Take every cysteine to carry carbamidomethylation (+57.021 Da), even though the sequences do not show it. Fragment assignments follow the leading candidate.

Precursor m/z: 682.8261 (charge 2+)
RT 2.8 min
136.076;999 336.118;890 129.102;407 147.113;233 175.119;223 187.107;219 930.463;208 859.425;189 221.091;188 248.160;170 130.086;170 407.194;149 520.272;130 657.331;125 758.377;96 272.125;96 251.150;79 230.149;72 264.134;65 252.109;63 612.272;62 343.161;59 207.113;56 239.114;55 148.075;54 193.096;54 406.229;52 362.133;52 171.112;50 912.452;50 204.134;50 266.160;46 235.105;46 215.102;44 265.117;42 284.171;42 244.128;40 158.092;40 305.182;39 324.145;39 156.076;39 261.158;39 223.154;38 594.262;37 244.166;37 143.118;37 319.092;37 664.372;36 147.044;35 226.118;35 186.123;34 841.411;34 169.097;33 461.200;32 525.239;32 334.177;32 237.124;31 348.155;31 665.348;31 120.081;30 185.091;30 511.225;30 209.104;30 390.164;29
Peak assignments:
  147.113 y1+
  248.160 y2+
  406.229 y4+
  520.272 y5+
  657.331 y6+
  758.377 y7+
  859.425 y8+
  930.463 y9+
  221.091 b2+
  336.118 b3+
  129.102 y1-H2O+
  130.086 y1-NH3+
  230.149 y2-H2O+
  841.411 y8-H2O+
  912.452 y9-H2O+
  193.096 a2+
  143.118 int. VA-CO
  171.112 int. VA
  187.107 int. DV-CO
  215.102 int. DV
  239.114 int. TH
  252.109 int. HN
  272.125 int. GDV
  343.161 int. GDVA
  136.076 Y immonium
First choice: YGDVATTHNSATK - 99%
Modified residues: none; Monoisotopic mass: 1363.6368 Da; Protein: TRL-like protein family (NSPZN2_11422, A0ABM8QU16); Position in protein: 40-52; Neutral mass: 1363.638 Da

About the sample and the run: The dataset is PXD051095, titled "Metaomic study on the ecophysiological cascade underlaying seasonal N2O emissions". Long-term metaproteomics, resolved with metagenomes, was combined with ex situ kinetic tests to study the ecophysiology of a nitrous oxide (N2O)-emitting wastewater treatment plant community across seasons. The aim was to find the environmental and operational triggers of nitrification imbalance that lead to N2O emissions. Runs are activated sludge biomass samples collected over time. The proteins underwent trypsin digestion. Spectra were recorded on Q Exactive Plus using HCD fragmentation.